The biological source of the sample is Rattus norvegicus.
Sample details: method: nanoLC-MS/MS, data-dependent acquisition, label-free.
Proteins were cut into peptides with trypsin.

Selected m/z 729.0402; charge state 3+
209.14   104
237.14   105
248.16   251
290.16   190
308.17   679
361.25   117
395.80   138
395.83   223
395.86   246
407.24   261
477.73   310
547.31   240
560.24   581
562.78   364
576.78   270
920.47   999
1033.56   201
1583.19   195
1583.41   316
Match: GIHVVEHEGGHLPFEADITK
Reliability: 90%
Chemical formula: C98H149N27O30
Precursor error: +1.1 ppm
Share of listed intensity explained: 69%
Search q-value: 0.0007
Organism: Rattus norvegicus
Annotation: 248.16 = y2+; 361.25 = y3+; 547.31 = y5+; 920.47 = y8+; 1033.56 = y9+; 308.17 = b3+; 407.24 = b4+; 576.78 = b11++; 290.16 = b3-H2O+; 209.14 = int. HV-CO; 237.14 = int. HV; 560.24 = int. PFEAD